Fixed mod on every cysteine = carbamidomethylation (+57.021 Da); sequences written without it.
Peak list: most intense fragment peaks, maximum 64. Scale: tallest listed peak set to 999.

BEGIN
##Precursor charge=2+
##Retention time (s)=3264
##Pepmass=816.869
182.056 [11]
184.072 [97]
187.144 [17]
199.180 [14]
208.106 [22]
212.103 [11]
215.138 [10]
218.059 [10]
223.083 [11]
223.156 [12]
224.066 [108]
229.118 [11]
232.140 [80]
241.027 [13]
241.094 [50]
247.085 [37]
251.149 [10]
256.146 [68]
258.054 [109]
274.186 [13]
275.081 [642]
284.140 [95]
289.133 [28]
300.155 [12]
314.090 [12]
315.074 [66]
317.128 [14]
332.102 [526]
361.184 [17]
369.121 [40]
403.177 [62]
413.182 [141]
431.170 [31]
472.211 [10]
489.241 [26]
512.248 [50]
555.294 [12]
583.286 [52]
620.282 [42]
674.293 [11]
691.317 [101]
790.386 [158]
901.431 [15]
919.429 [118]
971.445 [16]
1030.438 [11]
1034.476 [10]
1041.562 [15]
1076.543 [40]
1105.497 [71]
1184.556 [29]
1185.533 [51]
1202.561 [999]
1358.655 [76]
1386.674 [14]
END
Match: NCGVPWEVAMQEGR - 99%
Calculated mass: 1631.7184 Da; Backbone bonds with an ion: 10 of 13; Source protein: Flagellar Member 1 (LMXM_36_2790, E9AT56); Measured neutral mass: 1631.723 Da; Residues whose order the peaks leave open: N1-C2, P5-W6, G13-R14
Peaks accounted for:
| m/z | ion |
|---|---|
| 218.06 | internal-CG |
| 229.12 | internal-EV |
| 232.14 | y2 |
| 247.09 | a2 |
| 256.15 | internal-PW-CO |
| 258.05 | b2-NH3 |
| 275.08 | b2 |
| 284.14 | internal-PW |
| 300.16 | internal-EVA |
| 314.09 | b3-H2O |
| 315.07 | b3-NH3 |
| 317.13 | internal-CGV |
| 332.10 | b3 |
| 361.18 | y3 |
| 403.18 | a4 |
| 413.18 | internal-PWE |
| 431.17 | b4 |
| 472.21 | y4-NH3 |
| 489.24 | y4 |
| 512.25 | internal-VPWE |
| 583.29 | internal-PWEVA |
| 620.28 | y5 |
| 674.29 | y6-NH3 |
| 691.32 | y6 |
| 790.39 | y7 |
| 919.43 | y8 |
| 1184.56 | y10-H2O |
| 1185.53 | y10-NH3 |
| 1202.56 | y10 |
| 1358.66 | y12 |

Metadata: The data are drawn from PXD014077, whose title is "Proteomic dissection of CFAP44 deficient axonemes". Sample from Leishmania mexicana MHOM/GT/2001/U1103. The sample: strain: MHOM/GT/2001/U1103 Cas9 T7; material: flagellar skeletons (axonemes) of promastigotes; genotype: parental (Cas9 T7); extract: detergent- and salt-insoluble flagellar skeleton fraction. Proteins were proteolysed with trypsin. Mass spectrometer Q Exactive, fragmentation HCD.